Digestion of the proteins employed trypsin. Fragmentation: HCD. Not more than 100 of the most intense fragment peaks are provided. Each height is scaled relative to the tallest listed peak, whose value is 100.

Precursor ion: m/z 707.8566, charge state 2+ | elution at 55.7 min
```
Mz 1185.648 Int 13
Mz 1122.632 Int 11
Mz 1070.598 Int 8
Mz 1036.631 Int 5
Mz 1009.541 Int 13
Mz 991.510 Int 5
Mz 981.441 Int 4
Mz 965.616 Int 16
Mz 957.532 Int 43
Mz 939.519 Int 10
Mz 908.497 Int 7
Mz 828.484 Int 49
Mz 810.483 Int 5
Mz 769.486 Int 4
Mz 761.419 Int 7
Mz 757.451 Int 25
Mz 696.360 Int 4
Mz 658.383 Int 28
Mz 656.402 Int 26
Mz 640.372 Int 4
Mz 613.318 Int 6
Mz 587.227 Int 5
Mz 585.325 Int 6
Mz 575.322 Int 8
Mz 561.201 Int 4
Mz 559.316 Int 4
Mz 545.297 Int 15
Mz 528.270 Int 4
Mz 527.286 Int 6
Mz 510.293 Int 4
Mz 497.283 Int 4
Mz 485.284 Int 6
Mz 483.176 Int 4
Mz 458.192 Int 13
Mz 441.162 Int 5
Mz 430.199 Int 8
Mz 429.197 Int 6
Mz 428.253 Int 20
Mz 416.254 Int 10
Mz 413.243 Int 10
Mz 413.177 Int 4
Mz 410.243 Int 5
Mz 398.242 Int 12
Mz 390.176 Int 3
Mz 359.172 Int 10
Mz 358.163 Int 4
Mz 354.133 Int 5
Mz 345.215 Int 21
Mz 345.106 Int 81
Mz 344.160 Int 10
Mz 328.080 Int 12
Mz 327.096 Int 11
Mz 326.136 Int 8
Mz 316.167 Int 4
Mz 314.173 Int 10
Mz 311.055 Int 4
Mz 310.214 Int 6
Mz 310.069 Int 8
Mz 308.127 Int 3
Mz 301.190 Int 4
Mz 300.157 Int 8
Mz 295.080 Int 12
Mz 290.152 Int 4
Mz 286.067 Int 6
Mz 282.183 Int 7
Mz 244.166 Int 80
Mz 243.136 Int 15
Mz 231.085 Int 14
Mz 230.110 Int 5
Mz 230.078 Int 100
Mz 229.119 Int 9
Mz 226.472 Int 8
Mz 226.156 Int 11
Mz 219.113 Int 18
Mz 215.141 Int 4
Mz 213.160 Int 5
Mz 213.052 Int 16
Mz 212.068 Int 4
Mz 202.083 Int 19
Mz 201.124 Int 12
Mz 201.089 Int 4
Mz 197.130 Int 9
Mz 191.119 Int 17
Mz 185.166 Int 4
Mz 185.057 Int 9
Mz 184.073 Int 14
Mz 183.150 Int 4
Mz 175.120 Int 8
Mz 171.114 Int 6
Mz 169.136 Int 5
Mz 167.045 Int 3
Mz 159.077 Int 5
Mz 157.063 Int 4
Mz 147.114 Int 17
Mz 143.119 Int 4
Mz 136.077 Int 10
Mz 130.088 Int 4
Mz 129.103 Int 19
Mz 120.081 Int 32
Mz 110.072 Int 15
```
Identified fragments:
- 129.103: y1-18
- 130.088: y1-17
- 143.119: int(AV-28)
- 147.114: y1
- 171.114: int(AV)
- 185.166: int(VL-28)
- 201.089: int(EA)
- 201.124: int(DL-28)
- 202.083: a2
- 212.068: b2-18
- 213.052: b2-17
- 213.160: int(VL)
- 215.141: int(LE-28)
- 226.156: y2-18
- 229.119: int(DL)
- 230.078: b2
- 243.136: int(LE)
- 244.166: y2
- 300.157: int(EAV)
- 314.173: int(LEA)
- 327.096: b3-18
- 328.080: b3-17
- 345.106: b3
- 345.215: y3
- 358.163: int(DLE)
- 398.242: y4-18
- 413.243: int(LEAV)
- 416.254: y4
- 430.199: a4
- 441.162: b4-17
- 458.192: b4
- 527.286: y5-18
- 528.270: y5-17
- 545.297: y5
- 587.227: b5
- 640.372: y6-18
- 658.383: y6
- 757.451: y7
- 810.483: y8-18
- 828.484: y8
- 939.519: y9-18
- 957.532: y9
- 1185.648: y11
Proposed peptide: NDDLEAVLEATPK
Estimated probability: 99%
Chemical formula: C60H99N15O24
Calculated monoisotopic mass: 1413.6987 Da
Error: -0.1 ppm
Matched intensity: 61%
Order not fixed by the main ion series: N1-D2